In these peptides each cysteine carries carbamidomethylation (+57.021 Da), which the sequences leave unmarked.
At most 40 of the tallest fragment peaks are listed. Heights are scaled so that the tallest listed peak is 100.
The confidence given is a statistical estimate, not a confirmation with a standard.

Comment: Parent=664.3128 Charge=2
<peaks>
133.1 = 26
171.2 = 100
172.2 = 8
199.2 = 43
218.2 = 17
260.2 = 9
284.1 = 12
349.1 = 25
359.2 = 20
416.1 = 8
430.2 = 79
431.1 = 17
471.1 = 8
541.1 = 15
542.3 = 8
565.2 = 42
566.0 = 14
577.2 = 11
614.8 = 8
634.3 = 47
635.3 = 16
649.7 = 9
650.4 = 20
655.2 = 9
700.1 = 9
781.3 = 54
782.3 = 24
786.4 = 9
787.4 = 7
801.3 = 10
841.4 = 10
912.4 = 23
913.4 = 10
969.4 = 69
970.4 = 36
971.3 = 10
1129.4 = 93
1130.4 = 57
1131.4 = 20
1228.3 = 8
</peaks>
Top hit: VVCGMFGFPGEK (prob. 99%)
Modifications: only the fixed ones | Share of listed intensity explained: 76% | Backbone bonds with an ion: 8 of 11 | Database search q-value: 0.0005 | Observed mass: 1326.611 Da
Peak annotations:
a2: 171.2
b2: 199.2
b3: 359.2
b4: 416.1
y4: 430.2
y4 isotope: 431.1
y10^2: 565.2
y5: 577.2
y11^2: 614.8
y6: 634.3
y6 isotope: 635.3
parent-H2O^2: 655.2
y7: 781.3
y7 isotope: 782.3
y8: 912.4
y8 isotope: 913.4
y9: 969.4
y9 isotope: 970.4
y10: 1129.4
y10 isotope: 1130.4
y11: 1228.3

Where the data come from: The sample was obtained from Sus scrofa domesticus. Conditions of this sample: material: articular cartilage explant; medium: SILAC DMEM with 10% dialyzed FBS, heavy arginine and lysine. The peptides come from proteins digested with trypsin. Instrument and fragmentation method: Orbitrap Fusion Lumos, HCD. Fragment tolerance: 0.5 m/z.